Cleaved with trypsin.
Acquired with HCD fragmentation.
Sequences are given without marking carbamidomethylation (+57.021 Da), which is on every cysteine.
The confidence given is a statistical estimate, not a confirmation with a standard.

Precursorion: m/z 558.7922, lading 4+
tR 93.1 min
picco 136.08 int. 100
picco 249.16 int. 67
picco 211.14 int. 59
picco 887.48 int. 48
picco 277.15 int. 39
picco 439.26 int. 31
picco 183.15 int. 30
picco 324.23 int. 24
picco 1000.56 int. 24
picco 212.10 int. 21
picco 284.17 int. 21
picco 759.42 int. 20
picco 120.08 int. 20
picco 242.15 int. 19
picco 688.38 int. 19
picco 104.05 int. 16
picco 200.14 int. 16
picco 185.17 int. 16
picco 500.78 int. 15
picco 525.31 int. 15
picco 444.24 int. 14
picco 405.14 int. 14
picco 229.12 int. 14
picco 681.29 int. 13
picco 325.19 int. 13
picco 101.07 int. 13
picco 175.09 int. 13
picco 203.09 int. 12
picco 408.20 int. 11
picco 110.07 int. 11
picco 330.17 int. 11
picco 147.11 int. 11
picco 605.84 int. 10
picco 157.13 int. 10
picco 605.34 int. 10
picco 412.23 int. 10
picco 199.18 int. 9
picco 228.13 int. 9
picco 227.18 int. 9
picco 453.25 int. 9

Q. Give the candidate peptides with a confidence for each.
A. YLMASDPNLQVLGAAYIQHK
Match probability: 99%

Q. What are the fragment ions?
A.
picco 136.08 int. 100 [immonium Y]
picco 249.16 int. 67 [a2]
picco 211.14 int. 59 [unassigned]
picco 887.48 int. 48 [y8]
picco 277.15 int. 39 [b2]
picco 439.26 int. 31 [unassigned]
picco 183.15 int. 30 [unassigned]
picco 324.23 int. 24 [unassigned]
picco 1000.56 int. 24 [y9]
picco 212.10 int. 21 [internal PN]
picco 284.17 int. 21 [y2]
picco 759.42 int. 20 [y6]
picco 120.08 int. 20 [unassigned]
picco 242.15 int. 19 [internal LQ]
picco 688.38 int. 19 [y5]
picco 104.05 int. 16 [immonium M]
picco 200.14 int. 16 [internal NL-CO]
picco 185.17 int. 16 [unassigned]
picco 500.78 int. 15 [y9^2+]
picco 525.31 int. 15 [y4]
picco 444.24 int. 14 [y8^2+]
picco 405.14 int. 14 [internal MASD]
picco 229.12 int. 14 [unassigned]
picco 681.29 int. 13 [b6]
picco 325.19 int. 13 [internal PNL]
picco 101.07 int. 13 [immonium Q]
picco 175.09 int. 13 [internal MA-CO]
picco 203.09 int. 12 [internal MA]
picco 408.20 int. 11 [b3]
picco 110.07 int. 11 [immonium H]
picco 330.17 int. 11 [unassigned]
picco 147.11 int. 11 [y1]
picco 605.84 int. 10 [y11-NH3^2+]
picco 157.13 int. 10 [unassigned]
picco 605.34 int. 10 [unassigned]
picco 412.23 int. 10 [y3]
picco 199.18 int. 9 [unassigned]
picco 228.13 int. 9 [internal NL]
picco 227.18 int. 9 [unassigned]
picco 453.25 int. 9 [internal PNLQ]